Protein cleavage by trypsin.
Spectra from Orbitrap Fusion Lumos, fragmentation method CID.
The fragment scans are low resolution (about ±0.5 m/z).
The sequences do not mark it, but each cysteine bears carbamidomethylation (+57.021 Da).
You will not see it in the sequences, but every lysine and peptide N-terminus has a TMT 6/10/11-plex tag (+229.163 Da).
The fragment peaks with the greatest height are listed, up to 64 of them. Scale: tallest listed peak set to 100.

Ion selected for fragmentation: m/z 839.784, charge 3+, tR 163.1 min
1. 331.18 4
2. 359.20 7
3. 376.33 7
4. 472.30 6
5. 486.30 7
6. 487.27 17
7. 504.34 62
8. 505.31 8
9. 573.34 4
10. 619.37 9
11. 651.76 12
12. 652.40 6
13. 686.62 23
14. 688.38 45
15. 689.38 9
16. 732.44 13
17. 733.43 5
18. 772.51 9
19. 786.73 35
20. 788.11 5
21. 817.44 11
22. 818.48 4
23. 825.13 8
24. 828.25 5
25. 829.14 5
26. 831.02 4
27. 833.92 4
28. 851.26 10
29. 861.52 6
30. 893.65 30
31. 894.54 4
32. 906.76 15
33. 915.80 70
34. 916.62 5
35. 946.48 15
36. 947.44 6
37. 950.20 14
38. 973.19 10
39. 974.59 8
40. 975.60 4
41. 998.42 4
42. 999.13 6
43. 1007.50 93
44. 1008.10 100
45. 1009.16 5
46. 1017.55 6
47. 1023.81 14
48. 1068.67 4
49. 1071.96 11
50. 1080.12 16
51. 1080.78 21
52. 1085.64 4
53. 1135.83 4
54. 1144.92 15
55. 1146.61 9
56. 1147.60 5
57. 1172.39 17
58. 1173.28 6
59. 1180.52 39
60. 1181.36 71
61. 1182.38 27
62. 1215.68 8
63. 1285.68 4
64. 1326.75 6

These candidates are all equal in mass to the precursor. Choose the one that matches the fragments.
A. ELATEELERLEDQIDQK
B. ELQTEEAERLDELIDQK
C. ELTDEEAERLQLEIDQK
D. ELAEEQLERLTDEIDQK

Answer: C

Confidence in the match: 99%
Assigned peaks: a1 = 331.18; b1 = 359.20; y1 = 376.33; b2 = 472.30; y2-H2O = 486.30; y2-NH3 = 487.27; y2 = 504.34; y2 iso1 = 505.31; b3 = 573.34; y3 = 619.37; b9 2+ = 651.76; y9 2+ = 686.62; b4 = 688.38; b4 iso1 = 689.38; y4 = 732.44; y4 iso1 = 733.43; b11 2+ = 772.51; y11 2+ = 786.73; b5 = 817.44; b5 iso1 = 818.48; y12 2+ = 851.26; y5 = 861.52; b13 2+ = 893.65; y13 2+ = 915.80; b6 = 946.48; b6 iso1 = 947.44; b14 2+ = 950.20; y14 2+ = 973.19; y6 = 974.59; y6 iso1 = 975.60; b15 2+ = 1007.50; b7 = 1017.55; y15 2+ = 1023.81; y16 2+ = 1080.12; y7-NH3 = 1085.64; b8 = 1146.61; b8 iso1 = 1147.60; y8 = 1215.68